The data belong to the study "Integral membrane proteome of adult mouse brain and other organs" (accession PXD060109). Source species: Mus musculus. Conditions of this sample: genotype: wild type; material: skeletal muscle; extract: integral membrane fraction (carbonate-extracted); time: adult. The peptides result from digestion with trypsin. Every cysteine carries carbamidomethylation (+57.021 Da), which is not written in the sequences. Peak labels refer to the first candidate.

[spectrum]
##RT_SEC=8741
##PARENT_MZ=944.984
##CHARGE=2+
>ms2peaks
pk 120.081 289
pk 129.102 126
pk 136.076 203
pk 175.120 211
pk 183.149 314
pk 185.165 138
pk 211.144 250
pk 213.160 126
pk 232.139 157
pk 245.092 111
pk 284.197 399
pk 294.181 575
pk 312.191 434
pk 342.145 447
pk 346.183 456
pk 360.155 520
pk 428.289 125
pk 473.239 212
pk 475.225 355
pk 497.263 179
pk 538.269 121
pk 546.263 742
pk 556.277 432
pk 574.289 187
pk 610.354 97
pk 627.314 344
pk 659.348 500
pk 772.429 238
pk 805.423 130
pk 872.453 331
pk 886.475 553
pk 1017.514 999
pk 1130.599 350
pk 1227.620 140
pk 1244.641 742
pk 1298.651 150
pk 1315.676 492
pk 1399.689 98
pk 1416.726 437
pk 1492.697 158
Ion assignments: [(120.081, "Imm-F"), (175.120, "y1+"), (183.149, "internal-PL-CO"), (211.144, "internal-PL"), (232.139, "y2+"), (245.092, "b2-H2O+"), (294.181, "internal-PLT-H2O"), (312.191, "internal-PLT"), (342.145, "b3-H2O+"), (346.183, "y3+"), (360.155, "b3+"), (473.239, "b4+"), (475.225, "y4+"), (546.263, "y5+"), (556.277, "b5-H2O+"), (574.289, "b5+"), (610.354, "internal-PLTANL"), (627.314, "b6-H2O+"), (659.348, "y6+"), (772.429, "y7+"), (805.423, "y15-NH3++"), (872.453, "b8+"), (886.475, "y8+"), (1017.514, "y9+"), (1130.599, "y10+"), (1227.620, "y11-NH3+"), (1244.641, "y11+"), (1298.651, "y12-NH3+"), (1315.676, "y12+"), (1399.689, "y13-NH3+"), (1416.726, "y13+")]
Proposed peptide: (+27.99)-FSPLTANLMNLLAENGR [0.80]; else FS(+27.99)PLTANLMNLLAENGR [0.10]
Source protein: ATP synthase peripheral stalk subunit OSCP, mitochondrial (Atp5po, Q9DB20)
Location: 101-117